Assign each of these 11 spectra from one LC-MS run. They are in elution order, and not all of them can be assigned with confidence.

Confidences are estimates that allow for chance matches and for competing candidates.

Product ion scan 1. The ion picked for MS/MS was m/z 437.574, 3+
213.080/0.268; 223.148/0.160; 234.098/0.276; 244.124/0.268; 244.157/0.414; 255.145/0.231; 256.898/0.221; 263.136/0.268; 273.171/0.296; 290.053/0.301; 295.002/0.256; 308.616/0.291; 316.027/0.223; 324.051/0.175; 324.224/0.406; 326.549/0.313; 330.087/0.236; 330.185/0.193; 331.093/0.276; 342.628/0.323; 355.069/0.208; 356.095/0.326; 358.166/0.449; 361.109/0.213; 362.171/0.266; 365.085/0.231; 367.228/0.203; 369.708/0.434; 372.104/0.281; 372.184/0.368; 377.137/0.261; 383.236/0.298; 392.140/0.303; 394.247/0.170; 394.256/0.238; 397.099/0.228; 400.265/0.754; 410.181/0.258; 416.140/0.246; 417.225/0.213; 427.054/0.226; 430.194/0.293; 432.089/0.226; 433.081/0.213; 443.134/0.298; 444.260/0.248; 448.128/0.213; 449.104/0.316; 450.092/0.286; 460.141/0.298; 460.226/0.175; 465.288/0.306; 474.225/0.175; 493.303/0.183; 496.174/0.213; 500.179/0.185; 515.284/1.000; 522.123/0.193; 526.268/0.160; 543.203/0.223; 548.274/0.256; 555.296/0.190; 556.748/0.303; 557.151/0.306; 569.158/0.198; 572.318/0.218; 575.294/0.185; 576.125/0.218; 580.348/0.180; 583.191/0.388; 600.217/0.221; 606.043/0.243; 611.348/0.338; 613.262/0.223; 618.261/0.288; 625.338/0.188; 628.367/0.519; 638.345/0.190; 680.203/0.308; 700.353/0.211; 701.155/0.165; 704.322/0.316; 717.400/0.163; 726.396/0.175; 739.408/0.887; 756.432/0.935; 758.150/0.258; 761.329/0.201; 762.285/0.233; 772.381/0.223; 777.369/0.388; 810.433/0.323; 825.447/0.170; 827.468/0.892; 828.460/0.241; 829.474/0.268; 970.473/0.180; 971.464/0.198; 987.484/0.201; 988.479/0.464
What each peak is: 400.265 y3 +KPR, 515.284 y4 +D, 628.367 y5 +I, 756.432 y6 +Q, 827.468 y7 +A, 987.484 y8 +C(+57.02), 324.224 b3 +PLL, 555.296 b5 +C(+57.02)A, 255.145 y2-NH3, 383.236 y3-NH3, 611.348 y5-NH3, 739.408 y6-NH3, 369.708 y6-H2O^2, 810.433 y7-NH3, 970.473 y8-NH3
Assignment: PLLC(+57.02)AQIDKPR [99%]
Calculated monoisotopic mass: 1309.7176 Da
Backbone bonds with an ion: 6 of 10
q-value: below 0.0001
Order not shown by the fragments: P1-L3, K9-R11

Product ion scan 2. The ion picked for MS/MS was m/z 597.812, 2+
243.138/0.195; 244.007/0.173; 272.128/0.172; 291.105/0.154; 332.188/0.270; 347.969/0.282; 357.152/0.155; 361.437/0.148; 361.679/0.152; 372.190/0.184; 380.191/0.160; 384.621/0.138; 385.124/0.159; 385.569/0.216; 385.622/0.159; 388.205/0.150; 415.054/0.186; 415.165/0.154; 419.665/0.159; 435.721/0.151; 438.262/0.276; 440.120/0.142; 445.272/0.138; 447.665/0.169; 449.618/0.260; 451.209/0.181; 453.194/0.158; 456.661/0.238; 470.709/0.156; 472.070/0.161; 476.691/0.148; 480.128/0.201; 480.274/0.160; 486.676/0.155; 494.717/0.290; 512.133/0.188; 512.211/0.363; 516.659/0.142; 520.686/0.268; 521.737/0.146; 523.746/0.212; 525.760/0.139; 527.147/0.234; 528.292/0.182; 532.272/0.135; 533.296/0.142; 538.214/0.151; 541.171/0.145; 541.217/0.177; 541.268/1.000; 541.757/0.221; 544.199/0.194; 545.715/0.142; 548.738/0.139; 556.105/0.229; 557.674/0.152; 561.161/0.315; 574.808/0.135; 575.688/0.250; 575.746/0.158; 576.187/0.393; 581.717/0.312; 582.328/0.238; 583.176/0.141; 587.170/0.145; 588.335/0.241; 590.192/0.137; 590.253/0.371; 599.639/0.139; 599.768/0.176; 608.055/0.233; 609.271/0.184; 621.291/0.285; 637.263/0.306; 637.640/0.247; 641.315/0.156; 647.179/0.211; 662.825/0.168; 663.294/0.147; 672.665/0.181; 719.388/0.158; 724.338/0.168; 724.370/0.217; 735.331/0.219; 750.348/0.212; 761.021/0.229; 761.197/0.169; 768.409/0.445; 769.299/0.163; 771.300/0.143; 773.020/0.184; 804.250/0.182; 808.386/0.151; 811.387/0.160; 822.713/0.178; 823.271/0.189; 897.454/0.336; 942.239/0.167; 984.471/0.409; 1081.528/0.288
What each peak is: 332.188 y3 +ANK, 445.272 y4 +I, 582.328 y5 +H, 768.409 y6 +W, 897.454 y7 +E, 984.471 y8 +S, 1081.528 y9 +P, 541.268 y9^2, 750.348 b6
Assignment: LPSEWHIANK [99%]
Calculated monoisotopic mass: 1193.6193 Da
Backbone bonds with an ion: 7 of 9
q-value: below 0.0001
Order not shown by the fragments: A8-K10

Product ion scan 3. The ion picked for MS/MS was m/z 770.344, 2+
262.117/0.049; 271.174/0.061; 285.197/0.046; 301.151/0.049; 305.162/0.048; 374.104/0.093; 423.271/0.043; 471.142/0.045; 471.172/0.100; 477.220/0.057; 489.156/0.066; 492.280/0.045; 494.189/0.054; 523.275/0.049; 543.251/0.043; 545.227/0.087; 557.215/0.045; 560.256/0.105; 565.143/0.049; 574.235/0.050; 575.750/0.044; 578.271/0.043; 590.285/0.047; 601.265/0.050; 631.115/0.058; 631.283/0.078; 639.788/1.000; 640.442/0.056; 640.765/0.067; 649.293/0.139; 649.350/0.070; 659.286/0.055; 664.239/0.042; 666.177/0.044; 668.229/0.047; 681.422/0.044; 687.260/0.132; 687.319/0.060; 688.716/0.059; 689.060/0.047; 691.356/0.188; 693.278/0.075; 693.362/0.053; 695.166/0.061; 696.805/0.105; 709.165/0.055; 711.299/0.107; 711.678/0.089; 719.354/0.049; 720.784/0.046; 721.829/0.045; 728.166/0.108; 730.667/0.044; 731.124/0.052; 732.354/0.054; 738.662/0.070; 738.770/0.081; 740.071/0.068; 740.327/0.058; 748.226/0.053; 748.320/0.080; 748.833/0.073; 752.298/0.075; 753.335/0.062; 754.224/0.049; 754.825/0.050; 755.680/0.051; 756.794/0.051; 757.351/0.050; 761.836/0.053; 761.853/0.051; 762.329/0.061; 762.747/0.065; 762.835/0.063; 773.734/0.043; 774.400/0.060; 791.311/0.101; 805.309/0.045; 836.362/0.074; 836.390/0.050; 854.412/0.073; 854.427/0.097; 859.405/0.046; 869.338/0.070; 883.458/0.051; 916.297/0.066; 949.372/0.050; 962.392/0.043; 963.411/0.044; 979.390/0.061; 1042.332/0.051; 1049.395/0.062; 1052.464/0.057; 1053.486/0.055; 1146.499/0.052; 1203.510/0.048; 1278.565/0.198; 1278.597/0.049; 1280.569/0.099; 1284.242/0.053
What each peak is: 477.220 y5, 578.271 y6 +T, 691.356 y7 +L, 854.427 y8 +Y, 1052.464 y10 +T(-18.01)D, 1278.597 y12 +PE, 639.788 y12^2, 696.805 y13^2 +N, 262.117 b2 +FN, 301.151 y3-H2O, 560.256 y6-H2O, 631.283 y12-NH3^2, 1203.510 b11-H2O, 761.836 parent-NH3^2
Assignment: FNPET(-18.01)DYLTGTDGK [20%]; alternatively FNPETD(-18.01)YLTGTDGK [15%]; alternatively another sequence or form [65%]
Too few site-determining ions to place the modification firmly.

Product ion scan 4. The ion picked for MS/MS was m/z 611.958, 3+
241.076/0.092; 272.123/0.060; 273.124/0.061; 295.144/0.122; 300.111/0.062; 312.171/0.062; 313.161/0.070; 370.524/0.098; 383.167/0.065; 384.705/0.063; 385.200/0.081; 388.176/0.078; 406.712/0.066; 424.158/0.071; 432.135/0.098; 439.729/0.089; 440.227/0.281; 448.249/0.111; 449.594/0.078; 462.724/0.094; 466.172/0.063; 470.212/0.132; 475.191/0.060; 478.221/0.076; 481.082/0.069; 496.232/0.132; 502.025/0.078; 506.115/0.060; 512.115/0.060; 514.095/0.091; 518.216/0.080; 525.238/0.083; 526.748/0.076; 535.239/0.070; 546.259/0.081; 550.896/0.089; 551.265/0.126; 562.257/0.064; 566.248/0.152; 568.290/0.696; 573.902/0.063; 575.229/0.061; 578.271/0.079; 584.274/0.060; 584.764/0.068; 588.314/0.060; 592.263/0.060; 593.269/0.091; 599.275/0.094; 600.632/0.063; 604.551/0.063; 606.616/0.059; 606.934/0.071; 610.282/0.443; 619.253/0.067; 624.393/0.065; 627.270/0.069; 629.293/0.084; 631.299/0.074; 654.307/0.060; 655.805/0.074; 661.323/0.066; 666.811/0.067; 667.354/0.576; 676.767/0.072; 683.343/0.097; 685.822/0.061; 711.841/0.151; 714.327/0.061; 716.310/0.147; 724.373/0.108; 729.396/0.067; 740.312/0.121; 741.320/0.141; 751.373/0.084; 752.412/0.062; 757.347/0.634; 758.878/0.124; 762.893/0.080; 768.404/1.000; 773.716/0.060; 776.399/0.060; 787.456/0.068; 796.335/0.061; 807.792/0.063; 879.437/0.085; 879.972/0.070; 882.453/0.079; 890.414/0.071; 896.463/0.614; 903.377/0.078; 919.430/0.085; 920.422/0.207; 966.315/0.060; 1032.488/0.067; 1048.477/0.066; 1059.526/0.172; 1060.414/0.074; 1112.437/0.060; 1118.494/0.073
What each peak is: 312.171 y2 +HR, 568.290 y4 +QQ, 667.354 y5 +V, 768.404 y6 +T, 384.705 y6^2, 896.463 y7 +Q, 1059.526 y8 +Y, 758.878 y12^2, 551.265 y4-NH3, 751.373 y6-NH3, 879.437 y7-NH3, 439.729 y7-H2O^2, 440.227 y7-NH3^2, 496.232 b5-H2O, 610.282 b6-H2O, 757.347 b7-H2O
Assignment: STELT(-18.01)NFYQTVQQHR [35%]; alternatively another sequence or form [65%]

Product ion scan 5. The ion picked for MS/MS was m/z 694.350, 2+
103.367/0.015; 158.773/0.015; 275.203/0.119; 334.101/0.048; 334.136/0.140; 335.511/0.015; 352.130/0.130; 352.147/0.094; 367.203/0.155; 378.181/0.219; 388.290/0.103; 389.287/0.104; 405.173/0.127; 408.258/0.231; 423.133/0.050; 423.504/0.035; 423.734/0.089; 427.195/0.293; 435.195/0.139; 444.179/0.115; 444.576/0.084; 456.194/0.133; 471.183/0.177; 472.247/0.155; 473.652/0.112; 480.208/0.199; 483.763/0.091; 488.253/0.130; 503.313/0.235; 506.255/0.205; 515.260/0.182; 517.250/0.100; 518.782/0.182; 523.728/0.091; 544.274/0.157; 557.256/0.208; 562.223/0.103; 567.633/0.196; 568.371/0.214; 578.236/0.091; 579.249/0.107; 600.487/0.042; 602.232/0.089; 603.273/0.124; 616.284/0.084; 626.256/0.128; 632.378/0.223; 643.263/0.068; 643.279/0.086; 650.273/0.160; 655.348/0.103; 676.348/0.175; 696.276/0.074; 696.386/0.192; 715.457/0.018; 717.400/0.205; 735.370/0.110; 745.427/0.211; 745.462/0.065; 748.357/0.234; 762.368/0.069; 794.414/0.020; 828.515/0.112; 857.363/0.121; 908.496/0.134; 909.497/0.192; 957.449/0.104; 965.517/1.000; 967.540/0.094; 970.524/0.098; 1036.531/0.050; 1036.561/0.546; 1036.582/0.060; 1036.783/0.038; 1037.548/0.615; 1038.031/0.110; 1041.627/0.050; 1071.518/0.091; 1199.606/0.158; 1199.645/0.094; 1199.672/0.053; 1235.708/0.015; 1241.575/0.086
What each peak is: 275.203 y2 +KK, 388.290 y3 +L, 503.313 y4 +D, 745.427 y6 +IE, 908.496 y7 +Y, 965.517 y8 +G, 1036.561 y9 +A, 518.782 y9^2, 1199.645 y10 +Y, 352.147 b3 +TSY, 480.208 b5 +AG, 643.279 b6 +Y, 1241.575 b11, 334.136 b3-H2O, 405.173 b4-H2O
Assignment: TSYAGYIEDLKK [99%]
Calculated monoisotopic mass: 1386.7031 Da
Backbone bonds with an ion: 9 of 11
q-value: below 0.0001
Order not shown by the fragments: T1-S2, I7-E8

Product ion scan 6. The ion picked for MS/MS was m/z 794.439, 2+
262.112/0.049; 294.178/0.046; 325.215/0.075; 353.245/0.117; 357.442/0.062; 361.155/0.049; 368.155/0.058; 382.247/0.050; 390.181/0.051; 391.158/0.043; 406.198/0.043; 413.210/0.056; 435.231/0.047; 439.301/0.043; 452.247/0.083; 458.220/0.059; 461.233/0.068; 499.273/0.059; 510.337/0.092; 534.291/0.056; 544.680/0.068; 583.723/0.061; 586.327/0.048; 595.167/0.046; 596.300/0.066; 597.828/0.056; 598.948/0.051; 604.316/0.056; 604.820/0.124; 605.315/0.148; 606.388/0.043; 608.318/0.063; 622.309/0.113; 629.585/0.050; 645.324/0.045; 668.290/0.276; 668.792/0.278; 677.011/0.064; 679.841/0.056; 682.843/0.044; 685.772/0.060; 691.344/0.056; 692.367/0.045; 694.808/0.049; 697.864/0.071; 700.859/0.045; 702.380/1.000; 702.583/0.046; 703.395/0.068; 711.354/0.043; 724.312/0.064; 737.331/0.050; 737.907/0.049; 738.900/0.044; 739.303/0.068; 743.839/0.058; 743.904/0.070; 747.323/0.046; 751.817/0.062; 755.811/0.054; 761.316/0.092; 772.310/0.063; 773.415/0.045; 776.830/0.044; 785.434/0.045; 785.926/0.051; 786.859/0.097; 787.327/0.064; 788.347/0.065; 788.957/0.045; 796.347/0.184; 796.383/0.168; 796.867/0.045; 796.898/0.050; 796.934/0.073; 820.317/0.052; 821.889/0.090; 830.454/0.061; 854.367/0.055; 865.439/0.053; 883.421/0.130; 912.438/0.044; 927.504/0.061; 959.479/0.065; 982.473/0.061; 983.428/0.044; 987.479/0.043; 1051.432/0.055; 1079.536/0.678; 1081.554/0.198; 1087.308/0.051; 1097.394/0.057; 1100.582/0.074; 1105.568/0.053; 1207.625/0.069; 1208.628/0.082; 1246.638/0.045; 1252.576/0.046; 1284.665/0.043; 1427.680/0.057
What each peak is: 622.309 y6, 883.421 y8 +NF, 982.473 y9 +V, 1079.536 y10 +P, 1207.625 y11 +K, 604.316 y11^2, 702.380 y13^2 +PV, 737.907 y14^2 +A, 606.388 b6, 785.434 parent-H2O^2, 785.926 parent-NH3^2, 1208.628 y11 iso1
Assignment: LAPVKPVNFVSSSSR [99%]
Calculated monoisotopic mass: 1586.8780 Da
Backbone bonds with an ion: 7 of 14
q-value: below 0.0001
Order not shown by the fragments: P3-V4, N8-F9, V10-R15

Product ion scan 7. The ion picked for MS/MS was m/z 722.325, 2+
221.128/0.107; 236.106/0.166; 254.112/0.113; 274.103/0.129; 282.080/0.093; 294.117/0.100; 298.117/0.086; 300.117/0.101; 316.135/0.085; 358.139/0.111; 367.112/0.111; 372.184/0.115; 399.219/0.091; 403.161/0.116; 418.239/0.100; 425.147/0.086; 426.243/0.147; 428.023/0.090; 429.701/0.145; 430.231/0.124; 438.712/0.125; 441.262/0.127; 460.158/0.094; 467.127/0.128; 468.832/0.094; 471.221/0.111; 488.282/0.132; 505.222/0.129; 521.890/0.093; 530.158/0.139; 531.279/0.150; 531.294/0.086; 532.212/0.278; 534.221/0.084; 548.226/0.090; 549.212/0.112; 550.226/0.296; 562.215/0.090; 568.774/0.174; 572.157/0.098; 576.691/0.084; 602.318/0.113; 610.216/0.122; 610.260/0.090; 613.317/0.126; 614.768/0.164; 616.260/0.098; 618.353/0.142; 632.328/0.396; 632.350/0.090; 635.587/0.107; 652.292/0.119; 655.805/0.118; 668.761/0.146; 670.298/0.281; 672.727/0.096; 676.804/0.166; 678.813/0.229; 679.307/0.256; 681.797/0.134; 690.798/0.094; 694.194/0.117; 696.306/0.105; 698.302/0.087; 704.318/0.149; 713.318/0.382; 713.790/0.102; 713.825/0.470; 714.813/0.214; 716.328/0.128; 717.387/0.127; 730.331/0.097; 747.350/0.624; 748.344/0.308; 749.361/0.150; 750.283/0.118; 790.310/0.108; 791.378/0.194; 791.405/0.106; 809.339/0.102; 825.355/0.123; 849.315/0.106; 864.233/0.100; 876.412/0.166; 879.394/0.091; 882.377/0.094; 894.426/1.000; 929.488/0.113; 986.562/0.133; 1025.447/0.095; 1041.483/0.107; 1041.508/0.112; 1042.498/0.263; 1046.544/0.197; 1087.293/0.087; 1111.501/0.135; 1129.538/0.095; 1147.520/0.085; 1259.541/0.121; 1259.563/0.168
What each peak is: 430.231 y4, 531.294 y5 +T, 632.328 y6 +T, 747.350 y7 +D, 894.426 y8 +F, 1041.508 y9 +F, 1259.563 y11 +MS, 678.813 y12^2 +P, 316.135 b3 +SPM, 403.161 b4 +S, 550.226 b5 +F, 730.331 y7-NH3, 876.412 y8-H2O, 438.712 y8-H2O^2, 1111.501 y10-NH3, 670.298 y12-NH3^2, 298.117 b3-H2O, 532.212 b5-H2O, 713.318 parent-H2O^2, 713.825 parent-NH3^2
Assignment: SPMSFFDTTPTGR [99%]
Calculated monoisotopic mass: 1442.6500 Da
Backbone bonds with an ion: 9 of 12
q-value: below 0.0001
Order not shown by the fragments: P10-R13

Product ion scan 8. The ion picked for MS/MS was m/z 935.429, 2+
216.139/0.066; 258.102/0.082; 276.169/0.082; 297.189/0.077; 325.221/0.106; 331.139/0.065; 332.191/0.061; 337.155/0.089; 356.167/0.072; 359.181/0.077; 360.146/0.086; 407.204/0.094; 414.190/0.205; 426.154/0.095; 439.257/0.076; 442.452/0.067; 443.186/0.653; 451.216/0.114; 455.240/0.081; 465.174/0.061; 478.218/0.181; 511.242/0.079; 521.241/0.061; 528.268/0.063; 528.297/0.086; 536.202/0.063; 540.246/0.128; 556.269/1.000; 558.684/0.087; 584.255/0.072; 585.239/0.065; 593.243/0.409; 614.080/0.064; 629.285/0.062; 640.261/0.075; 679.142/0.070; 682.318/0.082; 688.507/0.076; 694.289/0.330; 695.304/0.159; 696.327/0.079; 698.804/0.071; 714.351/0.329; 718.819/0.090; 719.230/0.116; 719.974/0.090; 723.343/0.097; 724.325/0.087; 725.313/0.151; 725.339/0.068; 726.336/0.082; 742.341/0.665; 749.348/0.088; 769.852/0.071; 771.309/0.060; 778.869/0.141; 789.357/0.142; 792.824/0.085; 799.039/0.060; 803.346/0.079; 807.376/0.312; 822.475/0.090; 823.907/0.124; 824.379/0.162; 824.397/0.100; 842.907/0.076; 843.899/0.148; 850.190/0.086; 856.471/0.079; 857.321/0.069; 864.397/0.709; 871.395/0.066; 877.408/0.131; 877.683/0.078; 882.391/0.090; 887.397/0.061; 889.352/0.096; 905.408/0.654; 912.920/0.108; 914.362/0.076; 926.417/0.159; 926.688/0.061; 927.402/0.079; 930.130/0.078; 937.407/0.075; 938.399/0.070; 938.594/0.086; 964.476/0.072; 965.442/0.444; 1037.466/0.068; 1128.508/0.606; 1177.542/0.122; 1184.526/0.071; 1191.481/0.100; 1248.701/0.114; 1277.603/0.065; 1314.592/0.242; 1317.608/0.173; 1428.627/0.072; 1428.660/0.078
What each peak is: 276.169 y2 +TR, 478.218 y4 +SD, 593.243 y5 +N(+0.98), 694.289 y6 +T, 807.376 y7 +L, 864.397 y8 +G, 965.442 y9 +T, 1128.508 y10 +Y, 1314.592 y11 +W, 714.351 y12^2 +L, 258.102 b3 +DAA, 443.186 b5 +GQ, 556.269 b6 +L, 742.341 b7 +W, 905.408 b8 +Y, 1277.603 b12, 789.357 y7-H2O, 769.852 y13-NH3^2, 426.154 b5-NH3, 724.325 b7-H2O, 725.313 b7-NH3, 887.397 b8-H2O, 877.408 a8, 926.417 parent-H2O^2
Assignment: DAAGQLWYTGLTN(+0.98)SDTR [99%]
Calculated monoisotopic mass: 1868.8541 Da
Backbone bonds with an ion: 11 of 16
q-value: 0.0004
Order not shown by the fragments: D1-A3, G4-Q5, S14-D15, T16-R17

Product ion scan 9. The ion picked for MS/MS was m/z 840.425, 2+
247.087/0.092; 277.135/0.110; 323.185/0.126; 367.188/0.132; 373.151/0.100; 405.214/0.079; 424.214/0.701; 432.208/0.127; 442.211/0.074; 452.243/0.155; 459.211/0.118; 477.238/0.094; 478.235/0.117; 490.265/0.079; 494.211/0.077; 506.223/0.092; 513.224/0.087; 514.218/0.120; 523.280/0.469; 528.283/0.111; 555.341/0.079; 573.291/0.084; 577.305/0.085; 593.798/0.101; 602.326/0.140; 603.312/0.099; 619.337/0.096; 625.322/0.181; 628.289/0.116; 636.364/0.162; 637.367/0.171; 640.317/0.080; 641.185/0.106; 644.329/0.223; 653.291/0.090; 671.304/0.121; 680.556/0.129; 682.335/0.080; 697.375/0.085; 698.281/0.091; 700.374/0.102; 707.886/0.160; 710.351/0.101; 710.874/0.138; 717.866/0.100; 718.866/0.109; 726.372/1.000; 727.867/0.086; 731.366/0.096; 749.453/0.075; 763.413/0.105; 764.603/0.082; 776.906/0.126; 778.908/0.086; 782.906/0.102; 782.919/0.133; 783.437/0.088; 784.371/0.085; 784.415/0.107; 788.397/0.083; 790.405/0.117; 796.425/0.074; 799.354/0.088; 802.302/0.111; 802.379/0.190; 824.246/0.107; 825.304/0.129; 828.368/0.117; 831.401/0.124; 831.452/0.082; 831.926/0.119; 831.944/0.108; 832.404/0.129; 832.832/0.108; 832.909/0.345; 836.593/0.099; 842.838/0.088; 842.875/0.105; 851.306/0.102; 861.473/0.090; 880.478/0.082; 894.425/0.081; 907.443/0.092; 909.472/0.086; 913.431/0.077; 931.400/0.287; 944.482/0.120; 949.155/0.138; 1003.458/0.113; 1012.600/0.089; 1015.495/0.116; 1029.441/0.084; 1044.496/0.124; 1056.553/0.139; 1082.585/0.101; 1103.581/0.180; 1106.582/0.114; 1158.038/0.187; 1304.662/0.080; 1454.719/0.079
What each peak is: 424.214 y3 +YNK, 523.280 y4 +V, 636.364 y5 +L, 749.453 y6 +L, 602.326 y10^2, 1304.662 y11 +T, 726.372 y12^2 +F, 782.919 y13^2 +I, 477.238 b4, 802.379 b7 +T(-18.01)QN, 931.400 b8 +E, 1044.496 b9 +L, 619.337 y5-NH3, 861.473 y7-NH3, 1103.581 y9-NH3, 593.798 y10-NH3^2, 644.329 y11-NH3^2, 717.866 y12-NH3^2, 671.304 b6-NH3, 784.371 b7-H2O, 831.926 parent-NH3^2, 490.265 LVYN internal
Assignment: DIFTT(-18.01)QNELLVYNK [55%]; alternatively DIFT(-18.01)TQNELLVYNK [25%]; alternatively another sequence or form [20%]
Too few site-determining ions to place the modification firmly.

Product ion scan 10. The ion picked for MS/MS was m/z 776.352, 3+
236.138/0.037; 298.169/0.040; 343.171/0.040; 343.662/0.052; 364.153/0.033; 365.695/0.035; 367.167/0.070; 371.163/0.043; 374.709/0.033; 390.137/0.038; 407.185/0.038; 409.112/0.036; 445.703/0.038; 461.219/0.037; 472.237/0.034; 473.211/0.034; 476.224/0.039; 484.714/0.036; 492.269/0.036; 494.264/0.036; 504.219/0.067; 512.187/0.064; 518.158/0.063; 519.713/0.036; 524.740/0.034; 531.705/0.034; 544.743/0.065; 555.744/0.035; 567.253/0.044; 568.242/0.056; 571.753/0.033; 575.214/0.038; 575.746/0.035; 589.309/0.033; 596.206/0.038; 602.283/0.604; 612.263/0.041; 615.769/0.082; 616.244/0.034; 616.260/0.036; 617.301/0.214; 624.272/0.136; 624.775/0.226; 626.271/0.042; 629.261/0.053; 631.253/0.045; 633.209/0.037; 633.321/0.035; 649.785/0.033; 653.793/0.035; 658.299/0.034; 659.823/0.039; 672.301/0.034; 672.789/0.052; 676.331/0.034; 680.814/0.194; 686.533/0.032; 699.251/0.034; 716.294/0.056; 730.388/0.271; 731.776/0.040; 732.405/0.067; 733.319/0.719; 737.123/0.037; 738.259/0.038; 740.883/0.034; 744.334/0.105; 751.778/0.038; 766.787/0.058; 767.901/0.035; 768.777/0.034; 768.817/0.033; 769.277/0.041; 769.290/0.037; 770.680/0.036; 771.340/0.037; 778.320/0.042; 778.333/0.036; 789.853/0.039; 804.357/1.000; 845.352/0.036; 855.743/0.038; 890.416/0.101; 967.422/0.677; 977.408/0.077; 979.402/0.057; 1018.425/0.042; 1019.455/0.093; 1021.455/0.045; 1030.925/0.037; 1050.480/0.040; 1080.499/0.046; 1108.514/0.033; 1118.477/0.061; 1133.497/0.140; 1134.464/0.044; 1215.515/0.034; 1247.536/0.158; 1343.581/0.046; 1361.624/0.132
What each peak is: 602.283 y6, 733.319 y7 +M, 367.167 y7^2, 804.357 y8 +A, 967.422 y9 +Y, 1080.499 y10 +L, 617.301 b5, 730.388 b6 +I, 890.416 b7 +C(+57.02), 1019.455 b8 +E, 1133.497 b9 +N, 1247.536 b10 +N, 716.294 y7-NH3, 1343.581 b11-NH3, 343.171 a3, 589.309 a5, 770.680 parent-NH3^3, 504.219 PC(+57.02)VF internal, 518.158 C(+57.02)ENN internal
Assignment: LPC(+57.02)VFIC(+57.02)ENNLYAMGT(-18.01)SAER [35%]; alternatively LPC(+57.02)VFIC(+57.02)ENNLYAMGTS(-18.01)AER [25%]; alternatively LPC(+57.02)VFIC(+57.02)ENNLYAMGTSAE(-18.01)R [25%]
Too few site-determining ions to place the modification firmly.

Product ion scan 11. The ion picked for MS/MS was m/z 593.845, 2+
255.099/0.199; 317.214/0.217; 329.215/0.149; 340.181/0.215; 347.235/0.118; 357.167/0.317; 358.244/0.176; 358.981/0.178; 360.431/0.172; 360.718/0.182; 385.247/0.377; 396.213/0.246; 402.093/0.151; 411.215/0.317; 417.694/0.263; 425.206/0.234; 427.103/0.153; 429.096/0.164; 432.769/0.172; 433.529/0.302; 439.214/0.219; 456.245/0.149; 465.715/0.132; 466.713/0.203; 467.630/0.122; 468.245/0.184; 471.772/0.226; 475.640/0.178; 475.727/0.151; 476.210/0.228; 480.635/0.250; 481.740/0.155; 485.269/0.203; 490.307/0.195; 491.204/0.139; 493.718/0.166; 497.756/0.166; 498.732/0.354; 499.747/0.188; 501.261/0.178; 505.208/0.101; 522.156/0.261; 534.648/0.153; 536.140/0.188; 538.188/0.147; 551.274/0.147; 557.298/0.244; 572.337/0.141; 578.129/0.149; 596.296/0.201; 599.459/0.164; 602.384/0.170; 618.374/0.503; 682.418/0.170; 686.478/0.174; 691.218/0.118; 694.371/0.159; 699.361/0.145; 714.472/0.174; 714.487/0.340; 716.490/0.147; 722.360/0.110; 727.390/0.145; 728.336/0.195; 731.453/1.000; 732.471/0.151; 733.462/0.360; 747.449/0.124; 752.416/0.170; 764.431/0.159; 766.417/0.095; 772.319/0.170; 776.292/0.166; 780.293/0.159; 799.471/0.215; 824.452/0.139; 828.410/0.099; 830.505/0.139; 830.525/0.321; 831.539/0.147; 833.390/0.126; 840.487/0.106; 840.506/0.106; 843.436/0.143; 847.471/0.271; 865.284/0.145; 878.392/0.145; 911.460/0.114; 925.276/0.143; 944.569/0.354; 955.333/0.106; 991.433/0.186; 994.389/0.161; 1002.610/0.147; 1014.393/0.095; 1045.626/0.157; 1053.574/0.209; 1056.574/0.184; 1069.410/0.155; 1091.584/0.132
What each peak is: 347.235 y3 +LSK, 618.374 y6 +SAL, 731.453 y7 +I, 830.525 y8 +V, 944.569 y9 +N, 357.167 b3 +LEN, 456.245 b4 +V, 727.390 b7 +ISA, 840.487 b8 +L, 329.215 y3-H2O, 1056.574 y10-NH3, 439.214 b4-NH3
Assignment: LENVISALLSK [99%]
Calculated monoisotopic mass: 1185.6969 Da
Backbone bonds with an ion: 6 of 10
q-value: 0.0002
Order not shown by the fragments: L1-E2, S6-A7, L9-K11

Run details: Conditions of this sample: organism: Macaca fascicularis; material: sperm. Peptides were produced with trypsin as the protease. The spectra were recorded on timsTOF Pro.